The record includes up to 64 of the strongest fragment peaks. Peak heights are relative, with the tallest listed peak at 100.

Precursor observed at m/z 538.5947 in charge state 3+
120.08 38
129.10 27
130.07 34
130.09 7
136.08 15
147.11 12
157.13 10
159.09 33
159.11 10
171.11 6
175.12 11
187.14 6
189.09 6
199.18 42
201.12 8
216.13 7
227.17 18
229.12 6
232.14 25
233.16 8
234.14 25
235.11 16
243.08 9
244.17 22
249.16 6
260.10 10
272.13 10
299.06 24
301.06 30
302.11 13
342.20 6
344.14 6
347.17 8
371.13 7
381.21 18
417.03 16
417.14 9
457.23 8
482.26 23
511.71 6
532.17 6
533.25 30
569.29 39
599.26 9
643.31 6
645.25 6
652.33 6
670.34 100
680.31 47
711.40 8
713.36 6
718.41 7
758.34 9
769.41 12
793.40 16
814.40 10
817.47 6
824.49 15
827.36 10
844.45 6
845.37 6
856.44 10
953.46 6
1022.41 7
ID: LLDN[Deamidated]WDSVTSTFSK, 98%
Modified residues: deamidation on N4; Elemental formula: C72H108N16O26; Calculated monoisotopic mass: 1612.7621 Da; Bond coverage: 12 of 13; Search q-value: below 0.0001; Source protein: Apolipoprotein A-I (APOA1, P02647); Residues: 70-83
Fragment annotation:
120.08 38 imm F
129.10 27 y1-H2O
130.07 34 none
130.09 7 y1-NH3
136.08 15 none
147.11 12 y1
157.13 10 none
159.09 33 imm W
159.11 10 none
171.11 6 none
175.12 11 none
187.14 6 none
189.09 6 internal-TS
199.18 42 a2
201.12 8 internal-VT
216.13 7 y2-H2O
227.17 18 b2
229.12 6 internal-LD
232.14 25 none
233.16 8 none
234.14 25 y2
235.11 16 internal-FS
243.08 9 none
244.17 22 none
249.16 6 none
260.10 10 none
272.13 10 none
299.06 24 none
301.06 30 none
302.11 13 internal-N[Deamidated]W
342.20 6 b3
344.14 6 internal-LDN[Deamidated]
347.17 8 none
371.13 7 none
381.21 18 y3
417.03 16 none
417.14 9 internal-DN[Deamidated]W
457.23 8 b4
482.26 23 y4
511.71 6 none
532.17 6 internal-DN[Deamidated]WD
533.25 30 none
569.29 39 y5
599.26 9 none
643.31 6 b5
645.25 6 none
652.33 6 y6-H2O
670.34 100 y6
680.31 47 none
711.40 8 none
713.36 6 none
718.41 7 none
758.34 9 b6
769.41 12 y7
793.40 16 none
814.40 10 none
817.47 6 none
824.49 15 none
827.36 10 b7-H2O
844.45 6 none
845.37 6 b7
856.44 10 y8
953.46 6 y9-H2O
1022.41 7 none

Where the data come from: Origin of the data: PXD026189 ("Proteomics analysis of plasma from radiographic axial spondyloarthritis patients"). Sample: Homo sapiens. Experimental condition: material: depleted plasma; treatment: adalimumab; clinical group: axial spondyloarthritis, non-responder. Peptides were produced with trypsin as the protease. The data come from Q Exactive HF.